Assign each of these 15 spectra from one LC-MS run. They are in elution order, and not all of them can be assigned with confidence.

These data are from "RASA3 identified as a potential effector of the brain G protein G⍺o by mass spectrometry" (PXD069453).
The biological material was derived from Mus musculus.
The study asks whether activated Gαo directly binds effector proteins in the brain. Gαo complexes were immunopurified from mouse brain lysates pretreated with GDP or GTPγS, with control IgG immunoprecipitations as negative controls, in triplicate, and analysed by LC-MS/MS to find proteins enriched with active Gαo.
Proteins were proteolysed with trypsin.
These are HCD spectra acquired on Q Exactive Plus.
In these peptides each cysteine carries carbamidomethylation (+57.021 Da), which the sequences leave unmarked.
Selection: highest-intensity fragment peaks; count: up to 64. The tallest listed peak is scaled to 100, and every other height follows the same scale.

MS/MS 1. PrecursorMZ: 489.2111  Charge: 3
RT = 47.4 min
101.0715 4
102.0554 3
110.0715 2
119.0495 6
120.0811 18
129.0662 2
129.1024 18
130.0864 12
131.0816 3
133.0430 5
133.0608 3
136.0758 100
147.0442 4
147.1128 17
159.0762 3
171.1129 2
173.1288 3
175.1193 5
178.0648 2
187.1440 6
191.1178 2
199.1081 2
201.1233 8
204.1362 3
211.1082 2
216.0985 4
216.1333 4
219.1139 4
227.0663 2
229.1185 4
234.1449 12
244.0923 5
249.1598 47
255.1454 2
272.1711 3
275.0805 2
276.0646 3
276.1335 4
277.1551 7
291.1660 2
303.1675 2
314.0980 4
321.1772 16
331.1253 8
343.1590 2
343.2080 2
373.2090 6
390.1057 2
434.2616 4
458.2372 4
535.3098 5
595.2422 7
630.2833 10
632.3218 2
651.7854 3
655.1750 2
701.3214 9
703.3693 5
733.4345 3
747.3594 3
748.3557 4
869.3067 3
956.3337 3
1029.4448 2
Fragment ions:
147.1128 → y1 +K
234.1449 → y2 +S
321.1772 → y3 +S
434.2616 → y4 +I
535.3098 → y5 +T
1029.4448 → y9
595.2422 → y10^2 +C
651.7854 → y11^2 +I
277.1551 → b2 +YI
129.1024 → y1-H2O
130.0864 → y1-NH3
216.1333 → y2-H2O
303.1675 → y3-H2O
249.1598 → a2
173.1288 → internal IS-CO
201.1233 → internal IS
276.0646 → internal CD
390.1057 → internal CDN
101.0715 → imm. Q
133.0430 → imm. C(cam)
136.0758 → imm. Y
Match: YICDNQDTISSK, carrying a sodium ion in place of a proton (+21.982 Da) at an undetermined site, strong, 90%

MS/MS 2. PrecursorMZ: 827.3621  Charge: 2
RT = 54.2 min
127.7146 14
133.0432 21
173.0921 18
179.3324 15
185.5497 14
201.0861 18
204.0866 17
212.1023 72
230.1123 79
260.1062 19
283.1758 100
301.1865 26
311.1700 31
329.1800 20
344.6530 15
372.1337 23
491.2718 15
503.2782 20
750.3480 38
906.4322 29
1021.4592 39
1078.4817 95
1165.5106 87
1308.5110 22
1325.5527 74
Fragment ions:
503.2782 → y4
750.3480 → y6 +CS
906.4322 → y8 +GV
1021.4592 → y9 +N[+0.9840]
1078.4817 → y10 +G
1165.5106 → y11 +S
1325.5527 → y12 +C
230.1123 → b3 +AGT
329.1800 → b4 +V
1308.5110 → y12-NH3
212.1023 → b3-H2O
311.1700 → b4-H2O
301.1865 → a4
260.1062 → internal VC
133.0432 → imm. C(cam)
Match: AGTVCSGN[+0.9840]GVCSNELK, very strong, 98%

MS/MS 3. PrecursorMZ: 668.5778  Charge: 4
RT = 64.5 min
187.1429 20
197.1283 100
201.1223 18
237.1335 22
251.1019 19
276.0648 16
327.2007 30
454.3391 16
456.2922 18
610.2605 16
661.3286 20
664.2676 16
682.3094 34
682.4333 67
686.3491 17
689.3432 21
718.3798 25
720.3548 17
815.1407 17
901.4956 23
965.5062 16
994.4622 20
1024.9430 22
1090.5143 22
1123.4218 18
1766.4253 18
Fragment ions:
718.3798 → y6
1024.9430 → y19^2
197.1283 → b2 +VP
661.3286 → b13^2
327.2007 → internal PTK
Match: VPVPTKPESSPSDVCDSAVEGEQKK via the M+1 peak, weak, 60%

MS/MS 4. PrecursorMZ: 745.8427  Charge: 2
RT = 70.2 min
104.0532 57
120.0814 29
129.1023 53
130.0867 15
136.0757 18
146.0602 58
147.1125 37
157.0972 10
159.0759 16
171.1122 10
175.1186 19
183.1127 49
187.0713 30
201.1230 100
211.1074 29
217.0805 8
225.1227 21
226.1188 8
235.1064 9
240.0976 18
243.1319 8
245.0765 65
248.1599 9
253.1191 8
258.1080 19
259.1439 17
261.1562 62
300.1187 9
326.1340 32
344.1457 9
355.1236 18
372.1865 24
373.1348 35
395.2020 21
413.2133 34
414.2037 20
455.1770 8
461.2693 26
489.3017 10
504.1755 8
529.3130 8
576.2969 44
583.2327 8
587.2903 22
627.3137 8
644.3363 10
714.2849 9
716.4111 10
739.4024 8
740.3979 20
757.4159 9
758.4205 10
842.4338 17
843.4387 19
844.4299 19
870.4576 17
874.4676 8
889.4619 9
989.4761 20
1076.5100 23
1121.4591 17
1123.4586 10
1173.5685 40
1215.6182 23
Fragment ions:
147.1125 → y1 +K
261.1562 → y2 +N
461.2693 → y4 +SI
576.2969 → y5 +N[+0.9840]
874.4676 → y8 +ANL
989.4761 → y9 +D
1076.5100 → y10 +S
1173.5685 → y11 +P
587.2903 → y11^2
187.0713 → b2 +DA
129.1023 → y1-H2O
130.0867 → y1-NH3
159.0759 → a2
300.1187 → internal PSD
104.0532 → imm. M
Match: DAMPSDANLN[+0.9840]SINK, very strong, 98%

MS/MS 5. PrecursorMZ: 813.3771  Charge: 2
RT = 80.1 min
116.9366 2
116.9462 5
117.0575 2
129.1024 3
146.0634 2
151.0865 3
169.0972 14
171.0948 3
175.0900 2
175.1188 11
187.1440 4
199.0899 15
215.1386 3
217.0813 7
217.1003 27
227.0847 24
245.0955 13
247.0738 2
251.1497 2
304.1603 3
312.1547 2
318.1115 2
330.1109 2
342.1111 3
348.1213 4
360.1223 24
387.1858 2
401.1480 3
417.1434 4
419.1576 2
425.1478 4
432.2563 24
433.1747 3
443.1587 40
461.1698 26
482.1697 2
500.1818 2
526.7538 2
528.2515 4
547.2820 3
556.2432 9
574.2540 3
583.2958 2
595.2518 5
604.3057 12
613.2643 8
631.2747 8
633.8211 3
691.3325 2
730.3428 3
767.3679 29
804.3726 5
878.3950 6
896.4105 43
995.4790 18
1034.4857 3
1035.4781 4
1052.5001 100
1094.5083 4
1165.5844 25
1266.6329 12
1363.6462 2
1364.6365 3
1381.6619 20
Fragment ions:
175.1188 → y1 +R
304.1603 → y2 +E
432.2563 → y3 +K
547.2820 → y4 +D
604.3057 → y5 +G
767.3679 → y6 +Y
896.4105 → y7 +E
995.4790 → y8 +V
1052.5001 → y9 +G
526.7538 → y9^2
1165.5844 → y10 +L
583.2958 → y10^2
1266.6329 → y11 +T
633.8211 → y11^2
1381.6619 → y12 +D
691.3325 → y12^2
245.0955 → b2 +[+42.0106]-AM
360.1223 → b3 +D
461.1698 → b4 +T
574.2540 → b5 +L
631.2747 → b6 +G
730.3428 → b7 +V
878.3950 → y7-H2O
1034.4857 → y9-H2O
1035.4781 → y9-NH3
1363.6462 → y12-H2O
1364.6365 → y12-NH3
227.0847 → b2-H2O
342.1111 → b3-H2O
443.1587 → b4-H2O
556.2432 → b5-H2O
613.2643 → b6-H2O
217.1003 → a2
433.1747 → a4
804.3726 → precursor-H2O^2
187.1440 → internal TL-CO
215.1386 → internal TL
217.0813 → internal DT
247.0738 → internal MD
330.1109 → internal MDT-H2O
348.1213 → internal MDT
387.1858 → internal DTLG
Match: [+42.0106]-AMDTLGVEYGDKER, moderate, 70%

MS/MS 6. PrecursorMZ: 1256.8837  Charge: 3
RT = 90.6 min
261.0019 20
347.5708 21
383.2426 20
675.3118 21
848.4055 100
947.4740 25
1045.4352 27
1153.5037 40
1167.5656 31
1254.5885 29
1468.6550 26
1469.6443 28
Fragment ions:
848.4055 → y8
947.4740 → y9 +V
1167.5656 → y11 +GY
1254.5885 → y12 +S
Match: LSDPAVCGDRQPGDPSNTSAEDGADSGYVAADDTLSR via the M+2 peak, weak, 50%; alternatively LSDPAVCGDRQPGDPSN[+0.9840]TSAEDGADSGYVAADDTLSR via the M+1 peak, very weak, 5%
Deamidation and a 13C precursor both add about 1 Da.

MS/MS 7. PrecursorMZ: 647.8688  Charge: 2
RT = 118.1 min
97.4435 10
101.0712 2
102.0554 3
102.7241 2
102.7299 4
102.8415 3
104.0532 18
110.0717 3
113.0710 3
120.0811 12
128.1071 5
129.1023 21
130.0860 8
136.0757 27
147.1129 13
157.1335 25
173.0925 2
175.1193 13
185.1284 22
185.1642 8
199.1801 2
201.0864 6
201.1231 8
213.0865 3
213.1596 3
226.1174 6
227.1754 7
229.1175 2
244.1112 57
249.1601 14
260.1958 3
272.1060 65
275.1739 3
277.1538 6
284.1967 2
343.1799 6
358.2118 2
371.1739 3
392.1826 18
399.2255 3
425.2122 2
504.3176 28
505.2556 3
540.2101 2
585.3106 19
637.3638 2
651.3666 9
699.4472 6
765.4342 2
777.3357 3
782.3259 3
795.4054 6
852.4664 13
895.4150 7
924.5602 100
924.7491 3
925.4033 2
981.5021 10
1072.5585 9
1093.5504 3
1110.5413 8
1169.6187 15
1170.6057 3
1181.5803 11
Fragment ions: no assignments
Match: no reliable match

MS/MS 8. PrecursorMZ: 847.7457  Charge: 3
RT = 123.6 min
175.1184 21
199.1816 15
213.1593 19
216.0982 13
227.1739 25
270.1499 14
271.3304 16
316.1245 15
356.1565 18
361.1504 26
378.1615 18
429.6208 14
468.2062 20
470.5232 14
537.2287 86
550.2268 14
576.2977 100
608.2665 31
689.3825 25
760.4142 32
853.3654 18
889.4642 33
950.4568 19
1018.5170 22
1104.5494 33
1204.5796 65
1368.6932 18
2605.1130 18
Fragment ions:
576.2977 → y5
689.3825 → y6 +I
760.4142 → y7 +A
889.4642 → y8 +E
1018.5170 → y9 +E
1204.5796 → y10 +W
227.1739 → b2 +LI
853.3654 → y15-H2O^2
199.1816 → a2
216.0982 → internal SQ
Match: LIEPHVQASNSCWEEAISQVDK via the M+1 peak, strong, 90%

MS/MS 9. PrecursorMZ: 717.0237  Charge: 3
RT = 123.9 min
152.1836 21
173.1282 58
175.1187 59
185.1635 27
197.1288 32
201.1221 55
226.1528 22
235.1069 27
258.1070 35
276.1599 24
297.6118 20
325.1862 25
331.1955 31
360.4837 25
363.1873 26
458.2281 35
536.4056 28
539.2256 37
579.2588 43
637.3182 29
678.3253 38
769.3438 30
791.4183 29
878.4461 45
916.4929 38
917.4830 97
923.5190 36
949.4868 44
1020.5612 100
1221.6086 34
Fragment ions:
363.1873 → y3 +DTK
579.2588 → y5 +SE
678.3253 → y6 +V
791.4183 → y7 +L
878.4461 → y8 +S
949.4868 → y9 +A
201.1221 → b2 +TV
458.2281 → b4 +QE
173.1282 → a2
Match: TVQEPPGSMSIAASLVSEDTK via the M+2 peak, strong, 90%

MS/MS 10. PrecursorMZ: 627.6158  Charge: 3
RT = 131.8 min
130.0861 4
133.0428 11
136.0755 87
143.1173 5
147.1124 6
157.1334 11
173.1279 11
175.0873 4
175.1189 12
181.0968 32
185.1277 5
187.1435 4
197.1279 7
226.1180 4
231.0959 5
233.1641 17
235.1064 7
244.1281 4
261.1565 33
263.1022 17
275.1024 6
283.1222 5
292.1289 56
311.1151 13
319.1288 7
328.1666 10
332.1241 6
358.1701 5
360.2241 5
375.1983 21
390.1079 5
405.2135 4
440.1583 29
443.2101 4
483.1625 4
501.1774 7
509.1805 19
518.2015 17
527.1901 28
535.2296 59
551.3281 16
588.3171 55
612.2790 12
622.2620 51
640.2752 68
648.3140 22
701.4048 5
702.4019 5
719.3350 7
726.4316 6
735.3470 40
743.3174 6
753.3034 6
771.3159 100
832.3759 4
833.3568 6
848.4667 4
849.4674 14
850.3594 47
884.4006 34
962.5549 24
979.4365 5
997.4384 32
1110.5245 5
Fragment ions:
147.1124 → y1 +K
261.1565 → y2 +N
375.1983 → y3 +N
535.2296 → y4 +C
648.3140 → y5 +I
735.3470 → y6 +S
997.4384 → y8 +FD
1110.5245 → y9 +L
311.1151 → b2 +[+42.0106]-MH
440.1583 → b3 +E
527.1901 → b4 +S
640.2752 → b5 +L
771.3159 → b6 +M
884.4006 → b7 +L
130.0861 → y1-NH3
244.1281 → y2-NH3
358.1701 → y3-NH3
518.2015 → y4-NH3
979.4365 → y8-H2O
612.2790 → y10-H2O^2
509.1805 → b4-H2O
622.2620 → b5-H2O
753.3034 → b6-H2O
283.1222 → a2
743.3174 → a6
235.1064 → internal FD-CO
263.1022 → internal FD
133.0428 → imm. C(cam)
Match: [+42.0106]-MHESLMLFDSICNNK, strong, 90%

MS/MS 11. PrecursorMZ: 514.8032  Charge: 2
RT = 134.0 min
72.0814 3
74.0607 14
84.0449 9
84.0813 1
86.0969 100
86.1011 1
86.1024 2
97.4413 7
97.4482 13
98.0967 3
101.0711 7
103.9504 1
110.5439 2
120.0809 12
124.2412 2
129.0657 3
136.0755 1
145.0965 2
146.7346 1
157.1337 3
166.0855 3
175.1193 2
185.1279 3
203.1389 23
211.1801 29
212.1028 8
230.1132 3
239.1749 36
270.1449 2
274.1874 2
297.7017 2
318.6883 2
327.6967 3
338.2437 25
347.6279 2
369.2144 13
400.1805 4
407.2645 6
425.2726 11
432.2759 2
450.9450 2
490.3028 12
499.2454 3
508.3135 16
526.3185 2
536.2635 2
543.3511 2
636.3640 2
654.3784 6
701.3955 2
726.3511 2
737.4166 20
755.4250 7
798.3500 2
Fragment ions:
203.1389 → y2 +LA
239.1749 → b2 +[+26.0157]-LV
338.2437 → b3 +V
425.2726 → b4 +S
526.3185 → b5 +T
654.3784 → b6 +Q
755.4250 → b7 +T
185.1279 → y2-H2O
407.2645 → b4-H2O
508.3135 → b5-H2O
636.3640 → b6-H2O
737.4166 → b7-H2O
211.1801 → a2
212.1028 → internal TQ-H2O
230.1132 → internal TQ
72.0814 → imm. V
74.0607 → imm. T
84.0449 → imm. Q-NH3
86.0969 → imm. L/I
101.0711 → imm. Q
Match: [+26.0157]-LVVSTQTALA, strong, 90%

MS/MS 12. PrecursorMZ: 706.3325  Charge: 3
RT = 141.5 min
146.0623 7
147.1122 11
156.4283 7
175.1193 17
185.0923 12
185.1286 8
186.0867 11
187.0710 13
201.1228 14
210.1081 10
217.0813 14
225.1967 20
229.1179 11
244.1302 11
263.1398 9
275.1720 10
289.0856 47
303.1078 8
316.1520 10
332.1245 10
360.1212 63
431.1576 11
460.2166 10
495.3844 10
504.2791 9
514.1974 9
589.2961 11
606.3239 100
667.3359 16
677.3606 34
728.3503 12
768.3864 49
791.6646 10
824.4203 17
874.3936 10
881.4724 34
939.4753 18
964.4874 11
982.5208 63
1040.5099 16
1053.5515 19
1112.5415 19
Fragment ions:
147.1122 → y1 +K
275.1720 → y2 +Q
606.3239 → y5 +PSF
677.3606 → y6 +A
824.4203 → y7 +F
939.4753 → y8 +D
1040.5099 → y9 +T
874.3936 → b9
589.2961 → y5-NH3
728.3503 → b8-H2O
460.2166 → internal PSFQ
Match: AAACTTLGQMATDFAPSFQK via the M+1 peak, strong, 90%

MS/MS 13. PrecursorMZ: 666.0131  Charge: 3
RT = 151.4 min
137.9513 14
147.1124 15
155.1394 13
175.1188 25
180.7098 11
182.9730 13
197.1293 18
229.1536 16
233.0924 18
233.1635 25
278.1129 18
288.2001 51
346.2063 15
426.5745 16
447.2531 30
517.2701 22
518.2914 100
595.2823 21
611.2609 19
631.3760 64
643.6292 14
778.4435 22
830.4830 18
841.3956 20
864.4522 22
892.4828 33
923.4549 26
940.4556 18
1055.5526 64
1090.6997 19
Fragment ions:
147.1124 → y1 +K
346.2063 → y4 +AGA
447.2531 → y5 +T
518.2914 → y6 +A
631.3760 → y7 +L
778.4435 → y8 +F
892.4828 → y9 +N
1055.5526 → y10 +Y
841.3956 → b7
940.4556 → b8 +V
923.4549 → b8-NH3
278.1129 → internal YN
Match: LQDINQEVYNFLATAGAK via the M+1 peak, very strong, 99%

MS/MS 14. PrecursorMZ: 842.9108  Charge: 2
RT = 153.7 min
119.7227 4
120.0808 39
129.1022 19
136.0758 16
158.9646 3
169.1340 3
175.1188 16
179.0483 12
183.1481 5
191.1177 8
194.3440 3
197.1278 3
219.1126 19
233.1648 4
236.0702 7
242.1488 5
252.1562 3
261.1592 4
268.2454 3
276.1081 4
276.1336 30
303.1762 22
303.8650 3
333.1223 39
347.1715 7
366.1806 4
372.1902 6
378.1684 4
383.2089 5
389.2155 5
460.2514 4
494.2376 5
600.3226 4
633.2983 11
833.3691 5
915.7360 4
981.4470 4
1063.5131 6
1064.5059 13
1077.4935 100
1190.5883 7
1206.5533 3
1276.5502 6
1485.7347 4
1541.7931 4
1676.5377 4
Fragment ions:
175.1188 → y1 +R
303.1762 → y3 +GA
633.2983 → y7
833.3691 → y9 +AE
1077.4935 → y11 +PF
1190.5883 → y12 +L
219.1126 → b2 +FA
366.1806 → b3 +F
494.2376 → b4 +Q
191.1177 → a2
242.1488 → internal QL
276.1336 → internal FQ
347.1715 → internal AFQ
389.2155 → internal FQL
460.2514 → internal AFQL
120.0808 → imm. F
Match: FAFQLPFAEGASDGAR via the M+1 peak, very strong, 99%

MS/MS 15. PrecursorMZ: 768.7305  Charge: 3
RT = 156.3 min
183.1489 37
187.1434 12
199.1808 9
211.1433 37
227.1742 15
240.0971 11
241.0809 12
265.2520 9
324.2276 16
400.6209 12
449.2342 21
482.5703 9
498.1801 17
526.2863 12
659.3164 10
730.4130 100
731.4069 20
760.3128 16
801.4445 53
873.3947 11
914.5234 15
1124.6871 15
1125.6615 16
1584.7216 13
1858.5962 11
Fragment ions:
449.2342 → y4
730.4130 → y7 +PAI
801.4445 → y8 +A
914.5234 → y9 +I
1124.6871 → y11 +PL
760.3128 → b6
873.3947 → b7 +L
240.0971 → b2-H2O
241.0809 → b2-NH3
498.1801 → b4-H2O
183.1489 → internal PL-CO
199.1808 → internal LL-CO
211.1433 → internal PL
227.1742 → internal LL
324.2276 → internal PLI
Match: EQEEMLLMSSPLIAPAITNSK via the M+2 peak, strong, 90%